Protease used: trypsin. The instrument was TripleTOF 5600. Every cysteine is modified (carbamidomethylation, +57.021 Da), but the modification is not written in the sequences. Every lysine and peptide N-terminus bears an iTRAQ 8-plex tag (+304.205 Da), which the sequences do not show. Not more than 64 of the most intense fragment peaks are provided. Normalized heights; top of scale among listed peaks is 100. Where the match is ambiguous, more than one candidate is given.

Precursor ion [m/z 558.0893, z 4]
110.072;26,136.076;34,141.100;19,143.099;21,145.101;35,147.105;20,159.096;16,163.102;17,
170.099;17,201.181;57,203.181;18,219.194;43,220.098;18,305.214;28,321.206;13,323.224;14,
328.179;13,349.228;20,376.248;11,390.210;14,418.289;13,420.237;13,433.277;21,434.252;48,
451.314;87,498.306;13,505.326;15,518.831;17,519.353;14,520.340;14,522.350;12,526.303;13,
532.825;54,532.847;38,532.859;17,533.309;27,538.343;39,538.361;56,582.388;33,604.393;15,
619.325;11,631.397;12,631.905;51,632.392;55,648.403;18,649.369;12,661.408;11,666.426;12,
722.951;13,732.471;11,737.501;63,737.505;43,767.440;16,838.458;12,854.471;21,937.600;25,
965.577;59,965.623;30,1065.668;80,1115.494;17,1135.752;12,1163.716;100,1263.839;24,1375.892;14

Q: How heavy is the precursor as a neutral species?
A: The m/z less the proton mass (1.00728), all multiplied by 4, is 2228.328 Da.

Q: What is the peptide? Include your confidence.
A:
* KPMVVVLSTQSK 99%

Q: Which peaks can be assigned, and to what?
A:
1163.716: b(5)
451.314: y(1)
631.905: b(6)^2+
737.505: b(1)
538.343: y(2)
532.847: b(4)^2+
582.388: b(5)^2+
965.623: b(3)
305.214: tag ion
937.600: a(3)
854.471: y(5)
648.403: y(3)-18
767.440: y(4)
1375.892: b(7)
520.340: y(2)-18
526.303: int PMVVV
722.951: b(8)-18^2+
666.426: y(3)
649.369: y(3)-17
1135.752: a(5)

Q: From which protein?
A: Protein SIEVE ELEMENT OCCLUSION B (DS421_19g660000, A0A6B9V9X0), residues 417 to 428 (other genes whose proteins hold it: 1).